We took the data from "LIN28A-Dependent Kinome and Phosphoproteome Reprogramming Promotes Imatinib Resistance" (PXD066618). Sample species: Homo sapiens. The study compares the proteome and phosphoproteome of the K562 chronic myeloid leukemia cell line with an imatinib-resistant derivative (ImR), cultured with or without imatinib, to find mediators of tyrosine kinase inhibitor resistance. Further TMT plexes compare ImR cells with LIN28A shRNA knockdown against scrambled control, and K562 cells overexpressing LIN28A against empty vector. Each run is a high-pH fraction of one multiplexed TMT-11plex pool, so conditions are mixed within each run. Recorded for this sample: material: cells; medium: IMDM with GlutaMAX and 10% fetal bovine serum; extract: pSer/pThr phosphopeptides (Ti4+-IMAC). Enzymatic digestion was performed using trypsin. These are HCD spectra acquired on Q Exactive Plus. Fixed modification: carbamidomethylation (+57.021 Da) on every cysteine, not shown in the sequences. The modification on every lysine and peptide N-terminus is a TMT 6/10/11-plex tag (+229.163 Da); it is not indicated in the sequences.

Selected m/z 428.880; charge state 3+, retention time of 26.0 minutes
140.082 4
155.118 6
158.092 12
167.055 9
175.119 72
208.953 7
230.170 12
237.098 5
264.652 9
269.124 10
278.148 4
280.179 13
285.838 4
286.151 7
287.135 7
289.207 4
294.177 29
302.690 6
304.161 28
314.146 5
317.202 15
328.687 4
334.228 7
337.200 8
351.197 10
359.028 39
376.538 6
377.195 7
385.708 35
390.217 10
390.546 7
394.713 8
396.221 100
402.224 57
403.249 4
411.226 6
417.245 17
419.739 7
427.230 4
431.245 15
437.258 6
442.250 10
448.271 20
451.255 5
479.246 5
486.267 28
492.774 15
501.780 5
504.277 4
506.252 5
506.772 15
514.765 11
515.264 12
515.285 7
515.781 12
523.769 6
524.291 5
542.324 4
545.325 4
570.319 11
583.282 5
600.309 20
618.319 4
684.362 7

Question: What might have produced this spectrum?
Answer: SNRNS(+79.97)IER, probability 99%

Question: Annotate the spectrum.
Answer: 175.119: y1, 304.161: y2, 417.245: y3, 317.202: b1, 431.245: b2, 294.177: b3^2, 351.197: b4^2, 158.092: y1-NH3, 286.151: y2-H2O, 287.135: y2-NH3, 486.267: y4-H3PO4, 600.309: y5-H3PO4, 570.319: b3-NH3, 684.362: b4-NH3, 385.708: b5-H3PO4^2, 442.250: b6-H3PO4^2, 506.772: b7-H3PO4^2, 289.207: a1, 403.249: a2, 396.221: precursor-H3PO4^3, 230.170: cleaved tag